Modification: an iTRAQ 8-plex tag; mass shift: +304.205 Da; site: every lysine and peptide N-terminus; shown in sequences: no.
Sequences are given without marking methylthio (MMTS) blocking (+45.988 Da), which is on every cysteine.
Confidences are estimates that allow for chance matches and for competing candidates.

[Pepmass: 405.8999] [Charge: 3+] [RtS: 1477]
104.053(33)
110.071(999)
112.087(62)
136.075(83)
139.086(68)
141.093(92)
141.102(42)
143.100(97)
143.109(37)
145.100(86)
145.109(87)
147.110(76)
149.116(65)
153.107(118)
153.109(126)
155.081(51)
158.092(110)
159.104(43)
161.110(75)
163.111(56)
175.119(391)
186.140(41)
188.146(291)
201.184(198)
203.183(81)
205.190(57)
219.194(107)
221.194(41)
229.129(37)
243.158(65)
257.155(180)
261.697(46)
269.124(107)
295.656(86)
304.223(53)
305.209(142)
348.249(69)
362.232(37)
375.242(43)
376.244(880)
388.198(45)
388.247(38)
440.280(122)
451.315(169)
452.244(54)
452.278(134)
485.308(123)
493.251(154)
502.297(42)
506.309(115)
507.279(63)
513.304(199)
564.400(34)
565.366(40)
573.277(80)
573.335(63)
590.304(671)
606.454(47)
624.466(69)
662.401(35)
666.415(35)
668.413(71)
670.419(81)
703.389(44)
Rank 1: AHLPGNFR, near certain, 98%
Theoretical neutral mass: 1214.6827 Da | Share of listed intensity explained: 41% | Bond coverage: 4 of 7 | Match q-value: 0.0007 | Residues the ladder does not order: A1-H2, G5-F7
Fragment matches: {"immonium H": 110.07, "y5": 590.30, "y1": 175.12, "b2": 513.30, "b2++": 257.16, "y4": 493.25, "a2": 485.31, "y1-NH3": 158.09, "int PGN": 269.12, "y5++": 295.66, "y5-NH3": 573.28, "immonium R-NH3": 112.09, "int PG": 155.08, "y6": 703.39}

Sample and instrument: The biological material was derived from Triticum aestivum. Conditions of this sample: strain: near-isogenic line pair qDSI.4B.1-8; material: flag leaf; time: 7 days after anthesis; fraction: 8. Enzyme used for proteolysis: trypsin. Spectrometer: Q Exactive HF.